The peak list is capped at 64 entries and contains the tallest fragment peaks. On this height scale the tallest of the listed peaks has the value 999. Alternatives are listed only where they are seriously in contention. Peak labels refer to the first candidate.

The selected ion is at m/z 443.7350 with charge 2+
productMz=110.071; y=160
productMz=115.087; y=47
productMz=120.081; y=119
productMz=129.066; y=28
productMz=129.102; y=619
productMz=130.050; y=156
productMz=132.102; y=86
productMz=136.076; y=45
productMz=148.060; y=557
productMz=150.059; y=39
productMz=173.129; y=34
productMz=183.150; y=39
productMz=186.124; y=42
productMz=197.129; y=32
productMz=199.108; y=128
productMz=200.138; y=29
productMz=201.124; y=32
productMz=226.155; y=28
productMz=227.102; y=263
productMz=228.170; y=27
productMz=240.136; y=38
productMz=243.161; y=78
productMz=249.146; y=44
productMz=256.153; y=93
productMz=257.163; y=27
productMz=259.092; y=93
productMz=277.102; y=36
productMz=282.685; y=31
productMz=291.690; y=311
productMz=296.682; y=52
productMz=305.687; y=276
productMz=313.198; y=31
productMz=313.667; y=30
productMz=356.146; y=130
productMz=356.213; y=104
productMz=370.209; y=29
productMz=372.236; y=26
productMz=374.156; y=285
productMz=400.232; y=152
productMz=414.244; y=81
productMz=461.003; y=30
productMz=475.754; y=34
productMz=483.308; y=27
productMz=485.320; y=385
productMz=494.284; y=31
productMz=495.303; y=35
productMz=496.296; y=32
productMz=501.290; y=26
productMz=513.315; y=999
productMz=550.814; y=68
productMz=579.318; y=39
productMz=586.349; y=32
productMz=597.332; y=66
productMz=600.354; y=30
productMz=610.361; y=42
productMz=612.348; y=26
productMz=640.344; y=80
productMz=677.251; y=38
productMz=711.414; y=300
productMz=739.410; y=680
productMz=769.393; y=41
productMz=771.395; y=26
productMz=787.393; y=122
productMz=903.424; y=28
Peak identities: 129.102 is a2, 130.050 is y1-H2O, 148.060 is y1, 173.129 is internal-SL-CO, 199.108 is internal-PE-CO, 201.124 is internal-SL, 227.102 is internal-PE, 257.163 is b5²⁺, 259.092 is y2-H2O, 277.102 is y2, 296.682 is b6-H2O²⁺, 305.687 is b6²⁺, 313.198 is b3, 356.146 is y3-H2O, 370.209 is b7²⁺, 372.236 is a4, 374.156 is y3, 400.232 is b4, 414.244 is internal-GRSL, 485.320 is a5, 495.303 is b5-H2O, 513.315 is b5, 711.414 is a7, 739.410 is b7, 787.393 is y7
Candidates:
- VGRSLPEE (99%)
Modified residues: none | Monoisotopic mass: 885.4556 Da | Share of listed intensity explained: 72% | Backbone bonds with an ion: 6 of 7

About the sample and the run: Species in the dataset: Escherichia coli and Homo sapiens. Conditions of this sample: strain: A549; material: cells. Note that the peptides were measured with no protease digestion. Which instrument and fragmentation? Orbitrap Exploris 480 and HCD.